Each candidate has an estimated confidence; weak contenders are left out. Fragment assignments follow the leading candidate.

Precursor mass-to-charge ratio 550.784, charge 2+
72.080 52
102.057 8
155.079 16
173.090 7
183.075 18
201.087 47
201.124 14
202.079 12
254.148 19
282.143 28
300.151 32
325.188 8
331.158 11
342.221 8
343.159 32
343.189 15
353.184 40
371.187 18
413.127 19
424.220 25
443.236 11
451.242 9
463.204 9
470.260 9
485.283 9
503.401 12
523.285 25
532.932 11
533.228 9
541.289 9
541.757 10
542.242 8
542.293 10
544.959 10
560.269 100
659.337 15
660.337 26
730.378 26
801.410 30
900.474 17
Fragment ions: imm V 72.080 | a1 102.057 | a2 173.090 | b2-H2O 183.075 | b2 201.087 | b3-H2O 282.143 | b3 300.151 | y3-NH3 331.158 | b4-H2O 353.184 | b4 371.187 | b5-H2O 424.220 | b6-H2O 523.285 | b6 541.289 | y5 560.269 | y6 659.337 | y7 730.378 | y8 801.410 | y9 900.474
ID: EAVAAVPDNSK
Match confidence: high
PTMs: none
Formula: C46H77N13O18
Explained intensity: 64%
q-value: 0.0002
Observed mass: 1099.553 Da

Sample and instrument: The material is from Morus alba. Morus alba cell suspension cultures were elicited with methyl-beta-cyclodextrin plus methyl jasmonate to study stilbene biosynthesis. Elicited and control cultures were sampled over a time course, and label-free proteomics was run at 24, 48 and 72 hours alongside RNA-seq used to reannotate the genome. Conditions of this sample: material: suspension culture cells; extract: total protein, phenol extraction, tryptic digest; time: 48 h. Enzyme used for proteolysis: trypsin. Acquisition details: instrument 6550 iFunnel Q-TOF LC/MS, fragmentation CID.